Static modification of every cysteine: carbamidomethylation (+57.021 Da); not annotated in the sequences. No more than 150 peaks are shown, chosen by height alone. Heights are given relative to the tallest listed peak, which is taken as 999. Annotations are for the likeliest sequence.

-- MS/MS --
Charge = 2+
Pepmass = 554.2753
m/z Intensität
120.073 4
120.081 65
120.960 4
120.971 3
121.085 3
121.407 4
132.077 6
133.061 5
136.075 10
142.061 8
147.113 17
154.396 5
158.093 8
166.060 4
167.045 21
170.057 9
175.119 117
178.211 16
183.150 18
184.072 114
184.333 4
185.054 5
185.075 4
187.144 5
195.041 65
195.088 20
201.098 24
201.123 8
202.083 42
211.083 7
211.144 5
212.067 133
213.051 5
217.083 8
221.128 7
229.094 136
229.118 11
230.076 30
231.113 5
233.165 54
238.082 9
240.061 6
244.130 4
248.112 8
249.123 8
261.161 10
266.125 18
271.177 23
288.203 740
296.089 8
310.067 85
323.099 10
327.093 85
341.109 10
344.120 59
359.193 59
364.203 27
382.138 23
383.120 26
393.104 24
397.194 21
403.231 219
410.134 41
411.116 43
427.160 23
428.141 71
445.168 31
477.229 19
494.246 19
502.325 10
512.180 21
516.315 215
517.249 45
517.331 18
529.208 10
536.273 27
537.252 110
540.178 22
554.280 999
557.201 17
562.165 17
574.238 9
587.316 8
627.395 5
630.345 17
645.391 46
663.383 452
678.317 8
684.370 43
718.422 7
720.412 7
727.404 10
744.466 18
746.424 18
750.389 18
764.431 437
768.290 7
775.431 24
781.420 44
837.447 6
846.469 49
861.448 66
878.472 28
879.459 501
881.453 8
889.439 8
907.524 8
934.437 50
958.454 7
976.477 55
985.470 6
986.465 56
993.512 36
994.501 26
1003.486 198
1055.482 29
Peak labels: y1 +R (175.119), y2 +I (288.203), y3 +D (403.231), y4 +I (516.315), y5 +F (663.383), y6 +T (764.431), y7 +D (879.459), b2 +NN (229.094), b3 +D (344.120), b4 +T (445.168), y1-NH3 (158.093), y2-NH3 (271.177), y6-H2O (746.424), y7-H2O (861.448), y8-NH3 (976.477), b2-H2O (211.083), b2-NH3 (212.067), b3-NH3 (327.093), b4-H2O (427.160), b4-NH3 (428.141), a2 (201.098), parent++ (554.280), int. ID-CO (201.123), int. ND-CO (202.083), int. DT (217.083), int. TF-CO (221.128), int. ID (229.118), int. ND (230.076), int. TF-H2O (231.113), int. FI-CO (233.165), int. TF (249.123), int. FI (261.161), F immonium (120.081), F immonium isotope (121.085)
Ranking:
#1 NNDTFIDIR | secure, 99%
Elemental formula: C47H74N14O17; Theoretical neutral mass: 1106.5356 Da; Precursor error: +0.4 ppm; Share of listed intensity explained: 71%; Cleavages seen: 7 of 8; Protein match: Vacuolar protein sorting-associated protein 13 (LOC113507727, A0A7E5X254); Location: 1516-1524

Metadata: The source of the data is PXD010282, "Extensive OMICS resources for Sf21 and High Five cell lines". Species listed for the study: Spodoptera frugiperda and Trichoplusia ni. The sample: strain: High Five; material: cells; extract: tryptic peptides, high pH reversed-phase prefractionated; method: MaxQuant Andromeda peak list, HCD FTMS. Enzyme: trypsin. Fragment m/z values are singly charged equivalents where a charge could be assigned, and as recorded otherwise.